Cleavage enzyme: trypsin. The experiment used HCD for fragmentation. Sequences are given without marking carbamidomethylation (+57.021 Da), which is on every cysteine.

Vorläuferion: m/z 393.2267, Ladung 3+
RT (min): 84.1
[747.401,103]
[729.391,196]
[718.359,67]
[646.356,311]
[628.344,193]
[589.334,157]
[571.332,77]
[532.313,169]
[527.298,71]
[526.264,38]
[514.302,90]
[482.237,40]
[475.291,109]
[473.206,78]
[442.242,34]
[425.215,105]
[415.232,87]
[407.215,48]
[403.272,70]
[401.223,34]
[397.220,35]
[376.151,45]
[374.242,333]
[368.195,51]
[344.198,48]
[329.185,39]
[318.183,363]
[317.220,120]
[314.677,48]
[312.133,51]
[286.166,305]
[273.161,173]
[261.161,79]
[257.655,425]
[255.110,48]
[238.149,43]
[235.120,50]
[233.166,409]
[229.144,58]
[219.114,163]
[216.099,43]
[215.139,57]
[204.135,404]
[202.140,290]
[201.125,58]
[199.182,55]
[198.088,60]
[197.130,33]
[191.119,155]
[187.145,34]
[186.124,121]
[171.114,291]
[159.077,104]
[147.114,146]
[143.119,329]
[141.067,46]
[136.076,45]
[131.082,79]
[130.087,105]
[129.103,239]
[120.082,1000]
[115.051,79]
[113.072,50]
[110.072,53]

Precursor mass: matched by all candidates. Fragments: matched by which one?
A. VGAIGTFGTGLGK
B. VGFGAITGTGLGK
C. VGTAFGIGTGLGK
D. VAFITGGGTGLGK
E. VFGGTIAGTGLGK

The answer is D.

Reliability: 0.99
Peak identities:
m/z 115.051: internal GG
m/z 120.082: F immonium
m/z 129.103: y1-H2O
m/z 130.087: y1-NH3
m/z 131.082: internal TG-CO
m/z 141.067: internal TG-H2O
m/z 143.119: a2
m/z 147.114: y1
m/z 159.077: internal TG
m/z 171.114: b2
m/z 186.124: y2-H2O
m/z 187.145: internal IT-CO
m/z 191.119: internal AF-CO
m/z 197.130: internal IT-H2O
m/z 198.088: internal TGG-H2O
m/z 204.135: y2
m/z 215.139: internal IT
m/z 216.099: internal TGG
m/z 219.114: internal AF
m/z 229.144: y5-H2O^2+
m/z 233.166: internal FI-CO
m/z 238.149: y5^2+
m/z 257.655: y6-H2O^2+
m/z 261.161: internal FI
m/z 286.166: y7-H2O^2+
m/z 314.677: y8-H2O^2+
m/z 317.220: y3
m/z 318.183: b3
m/z 329.185: internal ITGG
m/z 374.242: y4
m/z 475.291: y5
m/z 514.302: b5-H2O
m/z 532.313: b5
m/z 571.332: b6-H2O
m/z 589.334: b6
m/z 628.344: b7-H2O
m/z 646.356: b7
m/z 729.391: y9-H2O
m/z 747.401: y9